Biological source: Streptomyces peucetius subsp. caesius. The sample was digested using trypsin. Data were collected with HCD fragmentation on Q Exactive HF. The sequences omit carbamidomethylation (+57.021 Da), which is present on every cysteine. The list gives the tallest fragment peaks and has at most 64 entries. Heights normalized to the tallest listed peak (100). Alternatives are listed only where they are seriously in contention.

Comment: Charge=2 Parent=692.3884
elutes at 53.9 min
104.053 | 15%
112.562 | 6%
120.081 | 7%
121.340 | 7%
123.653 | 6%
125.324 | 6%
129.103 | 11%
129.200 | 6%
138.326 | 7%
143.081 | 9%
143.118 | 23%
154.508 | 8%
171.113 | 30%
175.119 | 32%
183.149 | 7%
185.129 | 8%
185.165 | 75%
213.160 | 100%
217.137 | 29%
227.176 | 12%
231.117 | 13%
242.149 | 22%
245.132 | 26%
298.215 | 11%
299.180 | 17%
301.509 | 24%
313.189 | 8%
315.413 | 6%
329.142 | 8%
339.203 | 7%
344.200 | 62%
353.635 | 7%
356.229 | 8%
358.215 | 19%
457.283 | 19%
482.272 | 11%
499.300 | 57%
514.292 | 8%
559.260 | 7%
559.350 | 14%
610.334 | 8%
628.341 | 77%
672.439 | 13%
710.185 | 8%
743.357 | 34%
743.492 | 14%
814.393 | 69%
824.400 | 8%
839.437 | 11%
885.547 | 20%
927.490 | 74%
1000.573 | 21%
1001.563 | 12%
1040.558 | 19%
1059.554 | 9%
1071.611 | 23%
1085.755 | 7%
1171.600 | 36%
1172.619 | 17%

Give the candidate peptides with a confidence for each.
{"IVMLLADEPNIR": 0.99}

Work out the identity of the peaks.
213.16 = b2+ | 628.34 = y5+ | 185.17 = a2+ | 927.49 = y8+ | 814.39 = y7+ | 344.20 = b3+ | 499.30 = y4+ | 1171.60 = y10+ | 743.36 = y6+ | 175.12 = y1+ | 217.14 = internal ML-CO | 245.13 = internal ML | 358.22 = internal MLL | 1040.56 = y9+ | 457.28 = b4+ | 104.05 = immonium M | 231.12 = internal VM | 227.18 = internal LL | 482.27 = y4-NH3+ | 185.13 = internal LA | 610.33 = y5-H2O+
Looks chimeric with: AVAAADAAALSLALR, 2+, precursor 692.40. Ions: 171.11 = b2+ | 242.15 = b3+ | 313.19 = b4+ | 672.44 = y6+ | 885.55 = y9+ | 1000.57 = y10+ | 1071.61 = y11+